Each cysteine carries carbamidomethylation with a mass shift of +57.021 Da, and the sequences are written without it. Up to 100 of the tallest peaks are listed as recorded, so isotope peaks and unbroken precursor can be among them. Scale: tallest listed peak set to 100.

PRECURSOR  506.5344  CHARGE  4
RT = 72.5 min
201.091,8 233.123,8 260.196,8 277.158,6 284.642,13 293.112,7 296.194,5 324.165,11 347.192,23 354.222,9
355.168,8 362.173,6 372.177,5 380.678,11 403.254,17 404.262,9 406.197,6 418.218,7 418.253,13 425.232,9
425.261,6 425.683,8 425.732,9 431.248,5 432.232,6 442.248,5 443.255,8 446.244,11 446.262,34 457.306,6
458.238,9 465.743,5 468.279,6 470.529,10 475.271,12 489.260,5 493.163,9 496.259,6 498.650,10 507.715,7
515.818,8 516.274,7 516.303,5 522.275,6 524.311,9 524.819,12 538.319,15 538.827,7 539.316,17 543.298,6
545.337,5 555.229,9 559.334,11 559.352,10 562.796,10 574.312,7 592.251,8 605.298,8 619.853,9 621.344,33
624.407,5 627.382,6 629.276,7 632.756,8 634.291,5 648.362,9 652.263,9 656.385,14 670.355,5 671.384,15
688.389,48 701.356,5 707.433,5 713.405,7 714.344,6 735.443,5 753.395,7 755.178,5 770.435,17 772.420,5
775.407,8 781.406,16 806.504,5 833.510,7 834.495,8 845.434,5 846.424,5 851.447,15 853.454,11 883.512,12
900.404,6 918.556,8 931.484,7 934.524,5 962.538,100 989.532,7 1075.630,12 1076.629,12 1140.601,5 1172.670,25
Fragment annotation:
347.192 → y3 +AEK
446.262 → y4 +V
559.352 → y5 +I
688.389 → y6 +E
851.447 → y7 +Y
522.275 → b4
621.344 → b5 +V
833.510 → b7 +IV
962.538 → b8 +E
1075.630 → b9 +L
538.319 → b9++
1172.670 → b10 +P
931.484 → y8-NH3
465.743 → y8-H2O++
406.197 → internal YEI
1076.629 → b9 isotope
Top hit: LHRDVIVELPYEIVAEK [0.99]
Chemical formula: C93H151N23O27
Calculated monoisotopic mass: 2022.1150 Da
Matched intensity: 34%
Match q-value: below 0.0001
Protein's organism: Flavobacterium johnsoniae
Observed mass: 2022.108 Da
Stretches of unproven order: L1-D4, I6-V7, A15-K17

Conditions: The sample material stems from Flavobacterium johnsoniae. The sample: medium: CYE medium. Protein cleavage by trypsin. The instrument in this experiment was timsTOF Pro.